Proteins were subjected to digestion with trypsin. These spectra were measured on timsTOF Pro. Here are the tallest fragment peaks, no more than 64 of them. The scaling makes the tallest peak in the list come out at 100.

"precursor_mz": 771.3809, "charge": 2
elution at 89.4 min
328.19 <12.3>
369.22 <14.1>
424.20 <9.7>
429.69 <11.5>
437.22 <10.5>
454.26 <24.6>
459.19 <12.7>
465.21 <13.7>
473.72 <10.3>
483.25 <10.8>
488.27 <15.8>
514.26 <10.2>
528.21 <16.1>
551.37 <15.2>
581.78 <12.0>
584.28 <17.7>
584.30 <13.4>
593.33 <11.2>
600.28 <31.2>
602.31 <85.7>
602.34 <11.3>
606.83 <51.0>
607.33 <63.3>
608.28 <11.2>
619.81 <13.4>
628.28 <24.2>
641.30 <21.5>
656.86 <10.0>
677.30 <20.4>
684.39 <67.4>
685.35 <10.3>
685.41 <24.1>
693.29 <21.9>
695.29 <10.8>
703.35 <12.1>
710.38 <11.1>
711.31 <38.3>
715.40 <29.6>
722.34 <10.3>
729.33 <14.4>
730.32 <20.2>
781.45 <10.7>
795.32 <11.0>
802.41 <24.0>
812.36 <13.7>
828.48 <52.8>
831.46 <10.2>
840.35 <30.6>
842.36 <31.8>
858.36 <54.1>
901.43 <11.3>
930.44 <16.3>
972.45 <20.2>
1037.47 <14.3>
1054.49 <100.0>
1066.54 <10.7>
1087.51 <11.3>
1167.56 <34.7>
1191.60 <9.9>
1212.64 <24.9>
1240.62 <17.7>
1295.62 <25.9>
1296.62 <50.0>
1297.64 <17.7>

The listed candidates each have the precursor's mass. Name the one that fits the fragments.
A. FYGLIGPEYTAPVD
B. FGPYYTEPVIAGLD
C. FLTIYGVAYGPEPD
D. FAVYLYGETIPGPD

B fits best. Matched b and y ion counts: 0 for A, 10 for B, 0 for C and 0 for D.

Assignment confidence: high, 99%
Assignments: a4 at 437.22, b4 at 465.21, y5 at 488.27, a5 at 600.28, b5 at 628.28, y7 at 684.39, b6-H2O at 711.31, b6 at 729.33, b7-H2O at 840.35, b7 at 858.36, b9 at 1054.49, b10 at 1167.56, y11 at 1240.62, b12 at 1295.62